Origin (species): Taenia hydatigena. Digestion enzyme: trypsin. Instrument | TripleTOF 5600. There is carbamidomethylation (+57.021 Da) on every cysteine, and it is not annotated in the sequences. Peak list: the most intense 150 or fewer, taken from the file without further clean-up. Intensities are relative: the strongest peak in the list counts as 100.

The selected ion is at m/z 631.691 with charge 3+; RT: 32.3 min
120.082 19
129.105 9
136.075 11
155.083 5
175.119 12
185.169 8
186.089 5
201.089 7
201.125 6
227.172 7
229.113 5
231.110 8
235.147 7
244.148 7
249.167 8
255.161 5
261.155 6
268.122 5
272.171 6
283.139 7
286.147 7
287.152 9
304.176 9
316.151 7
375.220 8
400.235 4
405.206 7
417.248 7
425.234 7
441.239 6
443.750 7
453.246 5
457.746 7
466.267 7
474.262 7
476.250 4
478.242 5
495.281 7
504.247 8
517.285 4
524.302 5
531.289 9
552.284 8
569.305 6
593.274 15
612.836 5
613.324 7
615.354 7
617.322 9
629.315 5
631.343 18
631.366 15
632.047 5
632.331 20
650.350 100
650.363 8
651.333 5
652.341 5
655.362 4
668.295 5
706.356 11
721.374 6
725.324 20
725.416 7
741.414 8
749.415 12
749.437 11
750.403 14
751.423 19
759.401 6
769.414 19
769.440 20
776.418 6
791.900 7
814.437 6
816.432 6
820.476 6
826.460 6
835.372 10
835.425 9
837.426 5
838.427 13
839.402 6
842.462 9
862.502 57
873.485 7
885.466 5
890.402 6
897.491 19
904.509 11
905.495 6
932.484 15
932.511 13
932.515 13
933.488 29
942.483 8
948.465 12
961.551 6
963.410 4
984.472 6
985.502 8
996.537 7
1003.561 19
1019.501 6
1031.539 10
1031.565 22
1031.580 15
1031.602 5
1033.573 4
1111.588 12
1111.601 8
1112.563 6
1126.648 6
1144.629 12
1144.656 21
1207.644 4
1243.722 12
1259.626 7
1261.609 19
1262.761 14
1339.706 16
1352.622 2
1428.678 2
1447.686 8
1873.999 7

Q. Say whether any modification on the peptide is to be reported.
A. No modifications to list.

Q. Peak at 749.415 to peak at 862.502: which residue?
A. Observed 113.087, residue mass 113.084, matched to leucine or isoleucine (L/I).

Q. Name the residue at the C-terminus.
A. Residue: lysine (K).

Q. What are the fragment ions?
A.
y6 650.350
y8 862.502
b9 1031.565
b10 1144.656
b7 769.440
b7-H2O 751.423
imm. F 120.082
int. PGTYVI 631.343
b8 932.511
y7 749.415
b11 1243.722
imm. Y 136.075
a8 904.509
b2 304.176
b2-NH3 287.152
int. PSTFA 504.247
y7^2 375.220
y16^2 873.485
b8-H2O^2 457.746
y4 466.267
y2-NH3 201.125
b10-H2O 1126.648
b3-NH3 400.235

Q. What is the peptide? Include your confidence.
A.
* FRLPPGTYVIVPSTFAK	almost certain, 99%

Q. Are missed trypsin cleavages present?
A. Yes; the enzyme missed 1, after R2.

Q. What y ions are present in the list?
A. y4, y6, y7, y8 and y16.